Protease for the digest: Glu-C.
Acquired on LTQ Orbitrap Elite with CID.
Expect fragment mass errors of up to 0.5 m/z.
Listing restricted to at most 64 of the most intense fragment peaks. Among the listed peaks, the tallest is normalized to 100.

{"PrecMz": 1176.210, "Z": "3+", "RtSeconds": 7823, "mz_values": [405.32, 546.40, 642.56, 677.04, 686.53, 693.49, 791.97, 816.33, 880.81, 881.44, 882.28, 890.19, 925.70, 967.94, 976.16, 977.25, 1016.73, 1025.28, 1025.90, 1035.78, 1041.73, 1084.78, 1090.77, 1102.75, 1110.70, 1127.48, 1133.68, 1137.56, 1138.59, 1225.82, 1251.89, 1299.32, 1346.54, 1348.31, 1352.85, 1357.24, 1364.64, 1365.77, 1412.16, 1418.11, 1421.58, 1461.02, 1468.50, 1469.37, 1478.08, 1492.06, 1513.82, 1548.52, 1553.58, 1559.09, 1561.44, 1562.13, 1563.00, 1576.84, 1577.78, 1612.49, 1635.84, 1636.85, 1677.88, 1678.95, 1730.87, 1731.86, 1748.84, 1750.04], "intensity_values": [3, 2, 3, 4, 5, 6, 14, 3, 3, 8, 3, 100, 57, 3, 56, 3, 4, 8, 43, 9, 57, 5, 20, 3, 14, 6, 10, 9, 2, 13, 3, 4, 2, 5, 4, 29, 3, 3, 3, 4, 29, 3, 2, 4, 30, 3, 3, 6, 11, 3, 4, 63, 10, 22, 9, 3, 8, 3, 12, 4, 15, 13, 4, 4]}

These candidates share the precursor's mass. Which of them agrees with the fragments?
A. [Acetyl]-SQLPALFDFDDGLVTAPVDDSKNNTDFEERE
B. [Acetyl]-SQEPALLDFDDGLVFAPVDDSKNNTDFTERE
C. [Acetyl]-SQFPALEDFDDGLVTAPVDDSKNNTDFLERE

Candidate C.

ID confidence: 99%
Peak identities: 546.40 [y4] | 693.49 [y5] | 1137.56 [y9] | 1352.85 [y11] | 677.04 [y11²⁺] | 791.97 [y13²⁺] | 890.19 [y15²⁺] | 925.70 [y16²⁺] | 976.16 [y17²⁺] | 1025.90 [y18²⁺] | 1110.70 [y20²⁺] | 1225.82 [y22²⁺] | 1299.32 [y23²⁺] | 1421.58 [y25²⁺] | 1478.08 [y26²⁺] | 1562.13 [y28²⁺] | 1041.73 [y28³⁺] | 1090.77 [y29³⁺] | 1133.68 [y30³⁺] | 405.32 [b3] | 686.53 [b6] | 1364.64 [b12] | 1576.84 [b14] | 1677.88 [b15] | 1748.84 [b16] | 1612.49 [b29²⁺] | 1016.73 [y18-H2O²⁺] | 1035.78 [y28-H2O³⁺] | 1730.87 [b16-H2O] | 1138.59 [y9 isotope] | 1365.77 [b12 isotope] | 1577.78 [b14 isotope] | 1678.95 [b15 isotope] | 1731.86 [b16-H2O isotope]